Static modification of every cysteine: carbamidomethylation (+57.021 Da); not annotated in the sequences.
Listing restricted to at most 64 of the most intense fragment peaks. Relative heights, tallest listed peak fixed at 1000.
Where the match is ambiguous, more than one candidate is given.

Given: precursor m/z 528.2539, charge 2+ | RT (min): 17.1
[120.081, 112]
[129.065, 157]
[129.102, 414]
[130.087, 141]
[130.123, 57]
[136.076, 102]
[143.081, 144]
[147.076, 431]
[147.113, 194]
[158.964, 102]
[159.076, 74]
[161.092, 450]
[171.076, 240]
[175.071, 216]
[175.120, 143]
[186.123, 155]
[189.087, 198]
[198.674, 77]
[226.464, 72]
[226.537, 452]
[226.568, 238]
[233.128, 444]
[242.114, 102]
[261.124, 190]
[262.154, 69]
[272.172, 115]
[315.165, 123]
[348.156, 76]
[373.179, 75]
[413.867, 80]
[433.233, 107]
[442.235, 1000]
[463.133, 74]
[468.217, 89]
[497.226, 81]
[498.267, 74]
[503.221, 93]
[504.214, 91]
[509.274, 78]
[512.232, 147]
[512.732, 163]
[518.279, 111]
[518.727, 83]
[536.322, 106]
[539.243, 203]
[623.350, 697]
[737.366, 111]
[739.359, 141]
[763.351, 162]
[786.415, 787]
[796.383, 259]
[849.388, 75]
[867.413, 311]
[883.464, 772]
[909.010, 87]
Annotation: y1 147.113 | y4 539.243 | y6 739.359 | y7 796.383 | y8 867.413 | b2 189.087 | y1-H2O 129.102 | y1-NH3 130.087 | b2-H2O 171.076 | b3-H2O 242.114 | a2 161.092 | imm Y 136.076
Matches: {"TSAGSIDYNK": "very strong"}
PTMs: none; Chemical formula: C44H70N12O18; Matched intensity: 24%; Bonds covered: 5 of 9; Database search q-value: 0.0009; Neutral mass: 1054.493 Da; Residues the ladder does not order: T1-S2, S5-I6, D7-N9

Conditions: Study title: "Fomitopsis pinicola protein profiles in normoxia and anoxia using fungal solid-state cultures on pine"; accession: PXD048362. Sampled organism(s): Fomitopsis pinicola. The enzyme used for digestion was trypsin. The instrument was Orbitrap Exploris 480.